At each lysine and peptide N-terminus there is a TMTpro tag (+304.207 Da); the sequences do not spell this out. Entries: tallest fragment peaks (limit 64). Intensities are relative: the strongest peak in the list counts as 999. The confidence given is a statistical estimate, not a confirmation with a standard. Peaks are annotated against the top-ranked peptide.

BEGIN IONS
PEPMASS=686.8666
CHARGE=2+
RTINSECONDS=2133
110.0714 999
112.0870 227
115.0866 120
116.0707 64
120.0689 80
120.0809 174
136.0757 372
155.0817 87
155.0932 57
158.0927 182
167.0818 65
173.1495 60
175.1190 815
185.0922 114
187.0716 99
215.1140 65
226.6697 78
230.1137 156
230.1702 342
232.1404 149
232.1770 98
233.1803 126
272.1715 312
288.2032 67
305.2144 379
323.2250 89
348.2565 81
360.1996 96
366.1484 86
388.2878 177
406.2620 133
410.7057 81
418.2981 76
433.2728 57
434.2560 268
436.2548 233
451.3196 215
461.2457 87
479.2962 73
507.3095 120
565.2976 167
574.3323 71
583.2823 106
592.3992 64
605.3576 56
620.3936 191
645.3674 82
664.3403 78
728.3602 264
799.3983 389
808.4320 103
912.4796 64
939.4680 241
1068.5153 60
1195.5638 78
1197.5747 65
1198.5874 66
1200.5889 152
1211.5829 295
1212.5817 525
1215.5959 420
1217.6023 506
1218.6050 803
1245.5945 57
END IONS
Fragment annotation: {"175.12": "y1 +R", "232.14": "y2 +G", "360.20": "y3 +Q", "461.25": "y4 +T", "574.33": "y5 +L", "645.37": "y6 +A", "808.43": "y7 +Y", "939.47": "y8 +M", "434.26": "b1 +E", "565.30": "b2 +M", "728.36": "b3 +Y", "799.40": "b4 +A", "912.48": "b5 +L", "158.09": "y1-NH3", "215.11": "y2-NH3", "406.26": "a1", "366.15": "MYA internal", "112.09": "imm R-NH3", "136.08": "imm Y", "305.21": "tag ion"}
Call: EMYALTQGR
Confidence: 0.99
PTMs: only the fixed ones | Elemental formula: C53[13C]7H98N14[15N]2O18S | Calculated mass: 1371.7141 Da | Precursor error: +3.3 ppm | Share of listed intensity explained: 35% | Protein match: Dihydroorotate dehydrogenase (quinone), mitochondrial (DHODH, Q02127) | Organism: Homo sapiens | Observed mass: 1371.719 Da | Order taken from the database: none

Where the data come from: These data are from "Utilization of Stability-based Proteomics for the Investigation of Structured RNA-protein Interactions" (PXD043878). Organism of origin: Homo sapiens. Conditions of this sample: strain: LNCaP; material: nuclear lysate. The protease here was trypsin. MS2 spectra: HCD, acquired on Orbitrap Exploris 480.